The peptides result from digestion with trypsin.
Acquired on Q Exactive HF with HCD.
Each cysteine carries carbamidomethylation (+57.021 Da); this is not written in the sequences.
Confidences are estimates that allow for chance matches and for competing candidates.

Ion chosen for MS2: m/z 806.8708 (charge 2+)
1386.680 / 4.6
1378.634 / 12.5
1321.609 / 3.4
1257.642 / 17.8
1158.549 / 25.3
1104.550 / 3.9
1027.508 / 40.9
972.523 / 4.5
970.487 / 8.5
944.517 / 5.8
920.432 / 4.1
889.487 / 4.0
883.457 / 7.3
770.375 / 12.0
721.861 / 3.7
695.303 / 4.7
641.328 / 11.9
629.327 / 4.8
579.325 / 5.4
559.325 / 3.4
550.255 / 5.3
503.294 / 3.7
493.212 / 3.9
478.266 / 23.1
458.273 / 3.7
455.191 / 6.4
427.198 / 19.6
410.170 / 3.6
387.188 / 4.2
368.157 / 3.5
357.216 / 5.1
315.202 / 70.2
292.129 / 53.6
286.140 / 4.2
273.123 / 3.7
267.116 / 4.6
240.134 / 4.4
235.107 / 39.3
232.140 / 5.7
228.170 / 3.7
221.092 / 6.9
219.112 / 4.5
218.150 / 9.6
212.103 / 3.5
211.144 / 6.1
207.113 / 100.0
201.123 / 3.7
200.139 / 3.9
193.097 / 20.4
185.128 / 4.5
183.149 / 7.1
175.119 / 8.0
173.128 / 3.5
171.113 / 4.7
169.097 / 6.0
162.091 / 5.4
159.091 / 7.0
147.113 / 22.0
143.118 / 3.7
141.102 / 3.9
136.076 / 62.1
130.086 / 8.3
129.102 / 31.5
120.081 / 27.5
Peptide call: SFGYMGSIEYYPAK
Probability correct: 99%
PTMs: none; Chemical formula: C76H105N15O22S; Theoretical neutral mass: 1611.7279 Da; Error: -0.5 ppm; Share of listed intensity explained: 79%; Neutral mass: 1611.727 Da
Peak assignments:
  207.113 a2
  315.202 y3
  136.076 immonium Y
  292.129 b3
  1027.508 y9
  235.107 b2
  129.102 y1-H2O
  120.081 immonium F
  1158.549 y10
  478.266 y4
  147.113 y1
  193.097 internal-GY-CO
  427.198 a4
  1378.634 y12
  770.375 y6
  641.328 y5
  218.150 y2
  970.487 y8
  130.086 y1-NH3
  883.457 y7
  221.092 internal-GY
  455.191 b4
  169.097 internal-PA
  387.188 internal-GSIE
  200.139 y2-H2O
  141.102 internal-PA-CO
  201.123 y2-NH3
  368.157 internal-FGY
  1321.609 y11